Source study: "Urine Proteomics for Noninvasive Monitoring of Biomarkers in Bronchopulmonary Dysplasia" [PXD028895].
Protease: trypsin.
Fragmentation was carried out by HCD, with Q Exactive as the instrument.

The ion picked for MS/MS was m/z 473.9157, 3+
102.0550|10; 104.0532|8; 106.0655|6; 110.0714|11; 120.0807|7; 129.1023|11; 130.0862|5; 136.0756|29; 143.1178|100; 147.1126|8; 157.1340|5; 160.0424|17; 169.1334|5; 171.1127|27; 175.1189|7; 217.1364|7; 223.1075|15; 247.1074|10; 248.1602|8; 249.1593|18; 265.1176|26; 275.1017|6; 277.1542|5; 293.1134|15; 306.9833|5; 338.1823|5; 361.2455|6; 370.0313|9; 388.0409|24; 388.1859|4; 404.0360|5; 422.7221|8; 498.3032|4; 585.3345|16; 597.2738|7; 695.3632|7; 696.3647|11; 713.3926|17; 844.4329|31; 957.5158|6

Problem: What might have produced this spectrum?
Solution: {"GLEYIMQSHLTK": "99%"}

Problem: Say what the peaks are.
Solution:
102.0550 E immonium
104.0532 M immonium
110.0714 H immonium
129.1023 y1-H2O
130.0862 y1-NH3
136.0756 Y immonium
143.1178 a2
147.1126 y1
171.1127 b2
248.1602 y2
249.1593 internal YI-CO
265.1176 internal EY-CO
275.1017 internal EY-H2O
277.1542 internal YI
293.1134 internal EY
338.1823 internal SHL
361.2455 y3
422.7221 y7^2
498.3032 y4
585.3345 y5
696.3647 y6-NH3
713.3926 y6
844.4329 y7
957.5158 y8

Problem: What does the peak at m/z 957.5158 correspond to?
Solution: The ion y8 accounts for m/z 957.5158: the last 8 residues (IMQSHLTK), charge 1+.